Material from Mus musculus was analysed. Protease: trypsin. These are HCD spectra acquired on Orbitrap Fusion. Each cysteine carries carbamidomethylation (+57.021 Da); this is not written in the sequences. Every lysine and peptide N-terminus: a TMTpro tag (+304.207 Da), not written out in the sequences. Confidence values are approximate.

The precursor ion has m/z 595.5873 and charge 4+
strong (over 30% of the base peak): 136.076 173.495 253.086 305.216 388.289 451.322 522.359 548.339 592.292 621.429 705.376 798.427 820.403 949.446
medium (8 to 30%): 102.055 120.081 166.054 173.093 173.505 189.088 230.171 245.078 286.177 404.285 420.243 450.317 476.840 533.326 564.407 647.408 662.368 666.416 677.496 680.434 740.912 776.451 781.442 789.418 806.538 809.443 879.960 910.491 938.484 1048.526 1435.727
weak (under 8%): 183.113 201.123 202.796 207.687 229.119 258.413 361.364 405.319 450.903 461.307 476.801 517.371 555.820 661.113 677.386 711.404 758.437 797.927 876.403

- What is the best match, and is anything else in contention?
  N[Deamidated]GDLDEVKDYVAK
Conf.: 99%

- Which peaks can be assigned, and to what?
  102.055 = imm(E), 136.076 = imm(Y), 201.123 = internal-DL-CO, 229.119 = internal-DL, 245.078 = internal-DE, 305.216 = tag ion, 420.243 = b1, 451.322 = y1, 522.359 = y2, 548.339 = internal-KD, 592.292 = b3, 621.429 = y3, 647.408 = internal-VKD, 666.416 = y6++, 677.386 = a4, 705.376 = b4, 711.404 = internal-KDY, 740.912 = b8++, 776.451 = internal-DEVK, 789.418 = b9-H2O++, 798.427 = b9++, 820.403 = b5, 879.960 = b10++, 949.446 = b6, 1048.526 = b7

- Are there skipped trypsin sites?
  1, C-terminal to K8.

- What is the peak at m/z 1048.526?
  Identity of m/z 1048.526: b7 - the first 7 residues (NGDLDEV), charge 1+.

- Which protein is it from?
  Myotrophin (Mtpn, P62774), residues 12 to 24.